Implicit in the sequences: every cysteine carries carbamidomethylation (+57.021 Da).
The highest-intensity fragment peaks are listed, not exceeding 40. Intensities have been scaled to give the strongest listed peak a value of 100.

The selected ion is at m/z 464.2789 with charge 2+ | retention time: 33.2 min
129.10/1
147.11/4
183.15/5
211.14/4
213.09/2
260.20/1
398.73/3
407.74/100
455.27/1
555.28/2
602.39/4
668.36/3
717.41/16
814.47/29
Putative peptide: LPDTQLLK - 0.99
Modified residues: none | Elemental formula: C42H74N10O13 | Theoretical neutral mass: 926.5437 Da | Mass error: -0.5 ppm | Backbone bonds with an ion: 6 of 7 | Measured neutral mass: 926.543 Da | Residues whose order the peaks leave open: T4-Q5
Assigned peaks: y1-H2O 129.10; y1 147.11; a2 183.15; b2 211.14; int. PD 213.09; y2 260.20; y7-H2O²⁺ 398.73; y7²⁺ 407.74; prec-H2O²⁺ 455.27; b5 555.28; y5 602.39; b6 668.36; y6 717.41; y7 814.47

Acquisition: Sample conditions: run type: standard. These are HCD spectra. Origin: chemical peptide synthesis.